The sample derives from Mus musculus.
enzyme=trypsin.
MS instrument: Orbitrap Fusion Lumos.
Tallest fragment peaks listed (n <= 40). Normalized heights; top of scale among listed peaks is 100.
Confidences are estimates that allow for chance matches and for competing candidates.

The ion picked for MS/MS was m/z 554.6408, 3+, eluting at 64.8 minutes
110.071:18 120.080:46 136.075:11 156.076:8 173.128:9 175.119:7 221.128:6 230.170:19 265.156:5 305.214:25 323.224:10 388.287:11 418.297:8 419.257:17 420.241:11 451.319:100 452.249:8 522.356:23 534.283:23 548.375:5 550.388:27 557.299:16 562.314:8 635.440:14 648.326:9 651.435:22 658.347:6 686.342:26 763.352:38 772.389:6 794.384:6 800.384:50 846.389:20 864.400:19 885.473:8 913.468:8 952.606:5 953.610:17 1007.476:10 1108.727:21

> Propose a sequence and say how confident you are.
[+304.2071]-NDNDTFTVK[+304.2071]
Confidence: 90%

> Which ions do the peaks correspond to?
451.319 [y1], 550.388 [y2], 651.435 [y3], 419.257 [b1], 534.283 [b2], 648.326 [b3], 763.352 [b4], 864.400 [b5], 846.389 [b5-H2O], 120.080 [F immonium], 305.214 [cleaved tag]

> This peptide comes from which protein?
Filamin-A (Flna, Q8BTM8), residues 829 to 837 (other genes whose proteins hold it: 1).

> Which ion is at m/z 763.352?
At m/z 763.352: b4, corresponding to the first 4 residues (NDND), charge 1+.